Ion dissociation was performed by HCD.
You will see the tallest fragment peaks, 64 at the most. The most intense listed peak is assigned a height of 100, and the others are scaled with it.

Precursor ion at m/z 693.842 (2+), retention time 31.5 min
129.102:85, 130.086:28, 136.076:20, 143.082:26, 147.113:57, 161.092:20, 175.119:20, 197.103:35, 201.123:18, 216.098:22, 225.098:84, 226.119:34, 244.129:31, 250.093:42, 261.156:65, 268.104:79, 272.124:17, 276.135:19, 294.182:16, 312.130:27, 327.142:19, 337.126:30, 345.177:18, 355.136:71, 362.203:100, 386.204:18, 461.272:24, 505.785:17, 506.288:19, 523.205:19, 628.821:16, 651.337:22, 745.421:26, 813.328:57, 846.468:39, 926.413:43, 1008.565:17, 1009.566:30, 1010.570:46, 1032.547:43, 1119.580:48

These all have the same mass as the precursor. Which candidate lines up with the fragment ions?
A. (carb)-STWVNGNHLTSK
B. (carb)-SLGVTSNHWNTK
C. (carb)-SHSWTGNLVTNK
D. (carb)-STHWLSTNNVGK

C, that is, (carb)-SHSWTGNLVTNK.

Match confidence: 0.99
Peak labels: 129.102 y1-H2O, 130.086 y1-NH3, 147.113 y1, 197.103 int. HS-CO, 201.123 int. VT, 216.098 int. TN, 225.098 int. HS, 244.129 y2-NH3, 250.093 b2-H2O, 261.156 y2, 268.104 b2, 327.142 a3, 337.126 b3-H2O, 345.177 y3-NH3, 355.136 b3, 362.203 y3, 386.204 int. TGNL, 461.272 y4, 523.205 b4-H2O, 628.821 y11++, 745.421 y7, 813.328 b7, 846.468 y8, 926.413 b8, 1032.547 y9, 1119.580 y10